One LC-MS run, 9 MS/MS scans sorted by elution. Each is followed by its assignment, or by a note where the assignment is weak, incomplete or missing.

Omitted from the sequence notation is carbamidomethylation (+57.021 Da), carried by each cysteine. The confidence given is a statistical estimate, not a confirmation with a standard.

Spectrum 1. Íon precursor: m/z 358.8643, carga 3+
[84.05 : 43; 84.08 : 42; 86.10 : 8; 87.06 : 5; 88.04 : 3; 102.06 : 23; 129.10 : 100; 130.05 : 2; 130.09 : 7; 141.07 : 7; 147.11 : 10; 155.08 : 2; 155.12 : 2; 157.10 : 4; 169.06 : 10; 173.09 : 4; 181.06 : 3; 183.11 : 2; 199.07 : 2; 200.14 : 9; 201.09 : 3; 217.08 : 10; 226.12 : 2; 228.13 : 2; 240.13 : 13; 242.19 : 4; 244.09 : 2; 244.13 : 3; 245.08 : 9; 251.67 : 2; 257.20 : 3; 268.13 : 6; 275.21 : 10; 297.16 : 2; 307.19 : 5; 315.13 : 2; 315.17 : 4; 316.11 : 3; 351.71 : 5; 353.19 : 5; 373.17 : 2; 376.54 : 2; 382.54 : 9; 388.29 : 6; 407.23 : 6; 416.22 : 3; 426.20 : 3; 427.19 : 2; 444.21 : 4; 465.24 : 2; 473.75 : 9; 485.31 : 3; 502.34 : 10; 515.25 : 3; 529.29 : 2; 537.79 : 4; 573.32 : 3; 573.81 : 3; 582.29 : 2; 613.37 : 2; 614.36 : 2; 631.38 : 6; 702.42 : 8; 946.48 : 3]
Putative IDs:
* TDKQNLIDK: very likely
Marked peaks:
ion	m/z
y1	147.11
b2	217.08
b3++	173.09
b7++	407.23
y1-H2O	129.10
y1-NH3	130.09
y2-H2O	244.13
b2-H2O	199.07
prec-NH3+++	353.19
prec++	537.79
immonium Q-NH3	84.05
immonium K-NH3	84.08
immonium L/I	86.10
immonium N	87.06
immonium D	88.04

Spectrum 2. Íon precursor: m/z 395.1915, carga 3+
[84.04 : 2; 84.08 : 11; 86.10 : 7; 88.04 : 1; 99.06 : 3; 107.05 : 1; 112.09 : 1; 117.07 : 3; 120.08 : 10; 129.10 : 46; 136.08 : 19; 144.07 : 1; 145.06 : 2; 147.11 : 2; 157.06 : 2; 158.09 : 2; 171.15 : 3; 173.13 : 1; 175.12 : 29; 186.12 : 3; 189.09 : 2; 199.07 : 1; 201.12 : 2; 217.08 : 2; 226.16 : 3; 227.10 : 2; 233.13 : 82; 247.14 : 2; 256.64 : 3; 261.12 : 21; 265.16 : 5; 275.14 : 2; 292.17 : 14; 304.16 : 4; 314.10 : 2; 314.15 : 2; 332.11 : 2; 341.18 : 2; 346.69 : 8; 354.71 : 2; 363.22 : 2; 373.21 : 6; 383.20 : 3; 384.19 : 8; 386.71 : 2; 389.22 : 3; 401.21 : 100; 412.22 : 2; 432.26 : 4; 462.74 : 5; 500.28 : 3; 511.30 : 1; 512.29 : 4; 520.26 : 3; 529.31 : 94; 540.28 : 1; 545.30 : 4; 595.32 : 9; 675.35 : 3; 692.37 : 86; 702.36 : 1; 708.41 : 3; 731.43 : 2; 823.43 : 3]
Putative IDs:
* GSDTDIYKER: very likely
Marked peaks:
ion	m/z
y1	175.12
y2	304.16
y3	432.26
y4	595.32
y5	708.41
y5++	354.71
y6	823.43
y6++	412.22
y7++	462.74
y8++	520.26
b2	145.06
y1-NH3	158.09
a2	117.07
immonium E-H2O	84.04
immonium K-NH3	84.08
immonium L/I	86.10
immonium D	88.04
immonium R-NH3	112.09
immonium Y	136.08

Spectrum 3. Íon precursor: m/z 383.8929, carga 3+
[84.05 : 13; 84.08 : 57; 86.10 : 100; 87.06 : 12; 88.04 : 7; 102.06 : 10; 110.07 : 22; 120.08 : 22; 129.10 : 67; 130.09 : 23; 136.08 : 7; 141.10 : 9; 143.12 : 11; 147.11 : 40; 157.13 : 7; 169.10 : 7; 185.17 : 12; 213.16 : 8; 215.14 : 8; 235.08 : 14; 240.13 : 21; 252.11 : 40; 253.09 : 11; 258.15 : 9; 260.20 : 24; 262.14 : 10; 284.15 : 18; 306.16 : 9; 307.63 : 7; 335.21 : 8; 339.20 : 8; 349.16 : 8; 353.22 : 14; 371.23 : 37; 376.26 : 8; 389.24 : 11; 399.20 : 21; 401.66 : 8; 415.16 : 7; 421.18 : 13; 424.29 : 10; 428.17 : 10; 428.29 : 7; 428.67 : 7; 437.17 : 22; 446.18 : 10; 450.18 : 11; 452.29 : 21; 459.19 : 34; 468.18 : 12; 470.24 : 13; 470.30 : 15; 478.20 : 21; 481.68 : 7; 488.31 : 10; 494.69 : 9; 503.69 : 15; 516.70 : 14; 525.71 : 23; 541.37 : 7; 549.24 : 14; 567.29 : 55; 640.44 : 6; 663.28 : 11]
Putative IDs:
* EKIVIPAHDK: near certain
Marked peaks:
ion	m/z
y1	147.11
y2	262.14
y3	399.20
y4	470.24
y5	567.29
y5++	284.15
b2	258.15
b3	371.23
b4	470.30
y1-H2O	129.10
y1-NH3	130.09
b2-H2O	240.13
b3-H2O	353.22
b4-H2O	452.29
a1	102.06
PAH internal	306.16
PAHD internal	421.18
immonium E-H2O	84.05
immonium K-NH3	84.08
immonium L/I	86.10
immonium D	88.04
immonium H	110.07
Likely also present: NHPEANVEIK, 3+, precursor 384.20. Ions: b2 252.11, y2 260.20, b3 349.16, y3 389.24, b4 478.20, y4 488.31, b5 549.24, b6 663.28

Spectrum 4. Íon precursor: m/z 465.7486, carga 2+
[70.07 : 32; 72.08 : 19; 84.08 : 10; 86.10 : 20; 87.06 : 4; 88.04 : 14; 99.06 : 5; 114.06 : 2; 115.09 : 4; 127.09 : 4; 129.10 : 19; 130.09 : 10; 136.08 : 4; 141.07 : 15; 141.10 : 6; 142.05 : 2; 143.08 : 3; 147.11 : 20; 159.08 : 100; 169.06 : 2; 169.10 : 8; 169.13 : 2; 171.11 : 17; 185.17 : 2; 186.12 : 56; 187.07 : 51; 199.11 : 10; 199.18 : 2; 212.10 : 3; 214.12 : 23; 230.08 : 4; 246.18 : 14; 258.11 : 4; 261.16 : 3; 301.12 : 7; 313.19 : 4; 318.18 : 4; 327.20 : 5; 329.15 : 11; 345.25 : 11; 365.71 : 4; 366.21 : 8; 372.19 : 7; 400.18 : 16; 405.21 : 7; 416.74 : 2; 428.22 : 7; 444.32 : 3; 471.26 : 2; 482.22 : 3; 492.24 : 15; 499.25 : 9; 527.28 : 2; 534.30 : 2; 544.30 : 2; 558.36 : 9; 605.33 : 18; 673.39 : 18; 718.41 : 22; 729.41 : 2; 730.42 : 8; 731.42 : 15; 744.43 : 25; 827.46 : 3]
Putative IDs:
* DAADNVVVK: near certain
Marked peaks:
ion	m/z
y1	147.11
y2	246.18
y3	345.25
y4	444.32
y5	558.36
y6	673.39
y7	744.43
b2	187.07
b3	258.11
y1-H2O	129.10
y1-NH3	130.09
b2-H2O	169.06
a1	88.04
a2	159.08
AA-CO internal	115.09
AA internal	143.08
DN internal	230.08
ADN internal	301.12
NVV internal	313.19
DNV internal	329.15
ADNV internal	400.18
DNVV internal	428.22
immonium V	72.08
immonium K-NH3	84.08
immonium N	87.06
Likely also present: NVILSSGNK, 2+, precursor 466.26. Ions: b2 214.12, y2 261.16, y3 318.18, b3 327.20, y4 405.21, y5 492.24, y6 605.33, y7 718.41

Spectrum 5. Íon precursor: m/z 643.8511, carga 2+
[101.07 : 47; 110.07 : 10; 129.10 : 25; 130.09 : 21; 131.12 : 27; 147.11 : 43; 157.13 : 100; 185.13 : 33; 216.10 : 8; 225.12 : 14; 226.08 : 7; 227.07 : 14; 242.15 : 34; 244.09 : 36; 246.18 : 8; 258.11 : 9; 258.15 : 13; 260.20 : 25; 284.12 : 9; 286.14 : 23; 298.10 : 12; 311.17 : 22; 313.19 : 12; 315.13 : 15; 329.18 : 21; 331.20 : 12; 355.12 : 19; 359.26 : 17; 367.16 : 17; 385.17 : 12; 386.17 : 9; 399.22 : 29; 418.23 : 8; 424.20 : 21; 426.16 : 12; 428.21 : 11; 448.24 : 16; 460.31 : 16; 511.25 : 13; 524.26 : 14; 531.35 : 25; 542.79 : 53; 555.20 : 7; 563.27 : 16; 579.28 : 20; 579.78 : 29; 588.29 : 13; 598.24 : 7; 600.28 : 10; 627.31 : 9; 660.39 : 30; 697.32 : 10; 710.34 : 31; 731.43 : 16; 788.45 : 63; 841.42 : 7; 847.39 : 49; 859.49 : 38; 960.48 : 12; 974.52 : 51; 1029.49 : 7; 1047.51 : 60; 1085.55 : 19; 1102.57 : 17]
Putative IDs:
* AIQDAGAEATVIK: near certain
Marked peaks:
ion	m/z
y1	147.11
y2	260.20
y3	359.26
y4	460.31
y5	531.35
y6	660.39
y7	731.43
y8	788.45
y9	859.49
y10	974.52
y11	1102.57
b2	185.13
b3	313.19
b4	428.21
b7	627.31
y1-H2O	129.10
y1-NH3	130.09
y11-NH3	1085.55
y11-H2O++	542.79
a2	157.13
QD-CO internal	216.10
QD internal	244.09
GAE internal	258.11
QDA internal	315.13
immonium Q	101.07
Likely also present: IQSIHFDATEK, 2+, precursor 644.83. Ions: b2 242.15, b3 329.18, y4 448.24, y5 563.27, y6 710.34, b7 841.42, y7 847.39, y8 960.48, y9 1047.51

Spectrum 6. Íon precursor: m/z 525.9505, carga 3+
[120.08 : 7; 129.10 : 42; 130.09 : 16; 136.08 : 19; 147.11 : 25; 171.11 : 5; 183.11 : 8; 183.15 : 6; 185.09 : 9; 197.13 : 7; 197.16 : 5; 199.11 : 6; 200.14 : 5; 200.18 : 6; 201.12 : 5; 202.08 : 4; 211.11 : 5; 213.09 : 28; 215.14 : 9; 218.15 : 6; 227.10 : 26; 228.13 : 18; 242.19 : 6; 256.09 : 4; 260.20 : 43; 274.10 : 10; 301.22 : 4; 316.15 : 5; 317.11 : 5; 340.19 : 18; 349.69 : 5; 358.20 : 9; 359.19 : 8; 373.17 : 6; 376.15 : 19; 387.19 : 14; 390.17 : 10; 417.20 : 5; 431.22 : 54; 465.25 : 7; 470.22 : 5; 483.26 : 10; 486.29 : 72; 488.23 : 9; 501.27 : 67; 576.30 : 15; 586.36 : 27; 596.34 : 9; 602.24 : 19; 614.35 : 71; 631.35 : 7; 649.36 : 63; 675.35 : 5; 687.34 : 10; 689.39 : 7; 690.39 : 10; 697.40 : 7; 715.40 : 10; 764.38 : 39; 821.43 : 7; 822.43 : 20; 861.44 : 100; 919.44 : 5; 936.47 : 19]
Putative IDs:
* KVASDITPDYPELK: very likely
Marked peaks:
ion	m/z
y1	147.11
y2	260.20
y4	486.29
y5	649.36
y6	764.38
y7	861.44
y7++	431.22
b5	501.27
b6	614.35
b7	715.40
b7++	358.20
y1-H2O	129.10
y1-NH3	130.09
y2-H2O	242.19
y5-H2O	631.35
b5-H2O	483.26
b6-H2O	596.34
b7-H2O	697.40
b7-NH3++	349.69
a2	200.18
a6	586.36
VA internal	171.11
PD-CO internal	185.09
IT-H2O internal	197.13
TP internal	199.11
PD internal	213.09
IT internal	215.14
PE internal	227.10
ASD-H2O internal	256.09
ASD internal	274.10
SDI internal	316.15
PEL internal	340.19
VASD internal	373.17
PDY internal	376.15
ASDI internal	387.19
YPE internal	390.17
SDIT internal	417.20
immonium Y	136.08

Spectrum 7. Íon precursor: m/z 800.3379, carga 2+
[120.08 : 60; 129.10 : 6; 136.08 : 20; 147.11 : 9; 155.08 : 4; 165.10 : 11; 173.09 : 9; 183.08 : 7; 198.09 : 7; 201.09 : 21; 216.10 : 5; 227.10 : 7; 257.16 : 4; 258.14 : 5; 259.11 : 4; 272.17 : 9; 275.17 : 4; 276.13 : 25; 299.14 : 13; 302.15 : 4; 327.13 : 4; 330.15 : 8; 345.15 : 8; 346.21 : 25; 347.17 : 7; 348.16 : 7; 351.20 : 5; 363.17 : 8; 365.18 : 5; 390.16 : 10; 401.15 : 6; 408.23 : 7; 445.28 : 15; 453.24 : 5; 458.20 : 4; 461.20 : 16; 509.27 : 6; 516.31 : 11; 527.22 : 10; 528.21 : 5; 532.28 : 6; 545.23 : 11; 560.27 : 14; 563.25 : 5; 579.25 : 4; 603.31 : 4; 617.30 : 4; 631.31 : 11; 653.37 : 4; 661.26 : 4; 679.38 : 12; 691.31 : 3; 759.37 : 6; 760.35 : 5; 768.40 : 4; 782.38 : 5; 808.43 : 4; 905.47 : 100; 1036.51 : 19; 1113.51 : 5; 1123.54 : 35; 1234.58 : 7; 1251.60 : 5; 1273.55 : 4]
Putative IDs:
* YYCTEDDMYIVK: very likely
Marked peaks:
ion	m/z
y1	147.11
y5	653.37
y6	768.40
y9	1113.51
y10	1273.55
b2	327.13
y1-H2O	129.10
a2	299.14
immonium Y	136.08
Likely also present: EAFQSMPEYAVAQK, 2+, precursor 799.88. Ions: b2 201.09, y2 275.17, y3 346.21, b3 348.16, y4 445.28, y5 516.31, b5 563.25, y6 679.38, y7 808.43, y8 905.47, y9 1036.51, y10 1123.54, y11 1251.60

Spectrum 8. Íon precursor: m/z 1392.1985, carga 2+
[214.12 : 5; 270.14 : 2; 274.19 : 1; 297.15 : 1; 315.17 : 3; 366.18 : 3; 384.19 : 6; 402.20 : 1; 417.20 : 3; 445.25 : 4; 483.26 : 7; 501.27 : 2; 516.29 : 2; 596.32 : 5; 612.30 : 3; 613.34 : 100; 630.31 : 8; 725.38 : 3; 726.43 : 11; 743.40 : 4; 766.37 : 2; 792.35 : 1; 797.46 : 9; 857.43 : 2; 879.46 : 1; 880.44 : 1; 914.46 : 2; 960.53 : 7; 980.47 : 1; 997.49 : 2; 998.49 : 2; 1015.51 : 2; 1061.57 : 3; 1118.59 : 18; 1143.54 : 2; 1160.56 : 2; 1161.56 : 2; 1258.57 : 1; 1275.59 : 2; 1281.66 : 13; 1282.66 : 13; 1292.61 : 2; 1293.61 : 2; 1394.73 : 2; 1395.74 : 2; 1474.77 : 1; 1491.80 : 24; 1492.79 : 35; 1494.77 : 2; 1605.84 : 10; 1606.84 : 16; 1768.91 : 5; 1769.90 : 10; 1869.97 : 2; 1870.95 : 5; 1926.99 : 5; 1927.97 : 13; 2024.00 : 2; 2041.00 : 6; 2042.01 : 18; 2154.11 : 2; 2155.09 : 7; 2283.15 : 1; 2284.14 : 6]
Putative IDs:
* NVTSVEINGTYNPIYGTYAIPAGNVR: near certain
Marked peaks:
ion	m/z
y2	274.19
y4	445.25
y5	516.29
y6	613.34
y7	726.43
y8	797.46
y9	960.53
y10	1061.57
y11	1118.59
y12	1281.66
y13	1394.73
y14	1491.80
y15	1605.84
y16	1768.91
y19	2041.00
y20	2154.11
y21	2283.15
b2	214.12
b3	315.17
b4	402.20
b5	501.27
b6	630.31
b7	743.40
b8	857.43
b9	914.46
b10	1015.51
b12	1292.61
y6-NH3	596.32
y14-NH3	1474.77
y19-NH3	2024.00
b3-H2O	297.15
b4-H2O	384.19
b5-H2O	483.26
b6-H2O	612.30
b7-H2O	725.38
b10-H2O	997.49
b10-NH3	998.49
b11-H2O	1160.56
b12-NH3	1275.59
TSVE internal	417.20
b11-H2O isotope	1161.56
y12 isotope	1282.66
b12 isotope	1293.61
y13 isotope	1395.74
y14 isotope	1492.79
y15 isotope	1606.84

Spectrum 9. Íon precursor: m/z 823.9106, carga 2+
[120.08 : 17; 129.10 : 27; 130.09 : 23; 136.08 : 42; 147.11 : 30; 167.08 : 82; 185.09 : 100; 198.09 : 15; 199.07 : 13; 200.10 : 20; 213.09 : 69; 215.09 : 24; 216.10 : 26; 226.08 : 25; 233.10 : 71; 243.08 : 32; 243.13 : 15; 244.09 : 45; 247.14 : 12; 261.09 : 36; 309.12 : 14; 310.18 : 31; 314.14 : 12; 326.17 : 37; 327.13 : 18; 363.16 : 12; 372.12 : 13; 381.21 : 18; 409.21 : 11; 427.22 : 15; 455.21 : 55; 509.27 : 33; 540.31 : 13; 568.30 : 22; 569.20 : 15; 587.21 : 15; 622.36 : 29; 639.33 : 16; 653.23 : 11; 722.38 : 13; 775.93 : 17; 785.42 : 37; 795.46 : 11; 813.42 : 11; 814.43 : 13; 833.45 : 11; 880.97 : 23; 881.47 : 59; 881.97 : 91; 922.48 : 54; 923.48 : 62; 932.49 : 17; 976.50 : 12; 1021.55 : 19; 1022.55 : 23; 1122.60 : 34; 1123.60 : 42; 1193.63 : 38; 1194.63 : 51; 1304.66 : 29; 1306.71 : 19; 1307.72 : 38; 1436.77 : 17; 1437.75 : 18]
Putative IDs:
* GDAVPMIVVMESGDVK: toss-up
Marked peaks:
ion	m/z
y1	147.11
y12	1304.66
b3	244.09
y1-H2O	129.10
y1-NH3	130.09
b3-H2O	226.08
a3	216.10
Likely also present: EMENTTPDLELATVHYLGAAYK, 3+, precursor 822.73. Ions: b2 261.09, y2 310.18, y3 381.21, y5 509.27, y6 622.36, y7 785.42, y8 922.48, y9 1021.55, y10 1122.60, y11 1193.63, y12 1306.71

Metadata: The sample was prepared from Segatella baroniae B14. The sample: strain: B14; material: cells; medium: M2-B. Digestion: trypsin. Peptides were fragmented with HCD and the spectra were recorded on Q Exactive HF.